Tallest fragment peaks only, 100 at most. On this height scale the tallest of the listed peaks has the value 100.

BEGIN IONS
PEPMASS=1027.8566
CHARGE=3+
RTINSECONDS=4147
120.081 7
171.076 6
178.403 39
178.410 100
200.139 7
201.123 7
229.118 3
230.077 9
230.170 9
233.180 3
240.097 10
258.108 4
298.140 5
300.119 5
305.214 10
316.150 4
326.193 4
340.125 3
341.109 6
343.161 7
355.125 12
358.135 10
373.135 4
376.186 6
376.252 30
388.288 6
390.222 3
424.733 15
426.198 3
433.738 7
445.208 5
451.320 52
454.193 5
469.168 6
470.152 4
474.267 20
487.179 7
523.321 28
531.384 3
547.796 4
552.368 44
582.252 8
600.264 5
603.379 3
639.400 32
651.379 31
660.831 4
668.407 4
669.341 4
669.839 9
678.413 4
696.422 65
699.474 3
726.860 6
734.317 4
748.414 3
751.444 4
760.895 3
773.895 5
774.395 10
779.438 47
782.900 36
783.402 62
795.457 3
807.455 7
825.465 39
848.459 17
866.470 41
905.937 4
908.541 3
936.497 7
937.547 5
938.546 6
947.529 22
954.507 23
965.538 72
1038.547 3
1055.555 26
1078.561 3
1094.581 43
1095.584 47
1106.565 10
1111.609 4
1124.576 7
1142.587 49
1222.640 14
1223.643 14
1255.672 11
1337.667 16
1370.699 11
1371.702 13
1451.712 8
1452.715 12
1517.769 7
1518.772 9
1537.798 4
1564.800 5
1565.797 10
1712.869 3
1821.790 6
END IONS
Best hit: (+304.21)-AFQQSVEQDNLFDISTEEGSTK(+304.21)
Chance of being right: 99%
Molecular formula: C121[13C]14H211N29[15N]4O48; Error: +1.4 ppm; Explained intensity: 66%; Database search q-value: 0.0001; From protein: Protein RRP5 homolog (PDCD11, Q14690); Residues: 22-43; Observed mass: 3080.548 Da; Stretches of unproven order: none
Peak labels:
451.32,y1
552.37,y2
639.40,y3
696.42,y4
825.47,y5
954.51,y6
1055.56,y7
1142.59,y8
1255.67,y9
1370.70,y10
1517.77,y11
376.25,b1
523.32,b2
651.38,b3
779.44,b4
866.47,b5
965.54,b6
1094.58,b7
1222.64,b8
1337.67,b9
1451.71,b10
1564.80,b11
678.41,y4-H2O
807.46,y5-H2O
936.50,y6-H2O
1124.58,y8-H2O
848.46,b5-H2O
947.53,b6-H2O
751.44,a4
937.55,a6
201.12,internal IS
229.12,internal VE
230.08,internal DN
240.10,internal EQ-H2O
258.11,internal EQ
298.14,internal SVE-H2O
316.15,internal SVE
343.16,internal DNL
355.13,internal EQD-H2O
358.14,internal QDN
373.14,internal EQD
376.19,internal LFD
487.18,internal EQDN
120.08,imm. F
305.21,cleaved tag
1095.58,b7 13C
1223.64,b8 13C
1371.70,y10 13C
1452.72,b10 13C
1518.77,y11 13C

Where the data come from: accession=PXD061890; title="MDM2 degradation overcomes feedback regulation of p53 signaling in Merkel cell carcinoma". Sampled organism(s): Homo sapiens. Cleavage enzyme: trypsin. Fragment spectra were generated by HCD and measured on Orbitrap Fusion Lumos.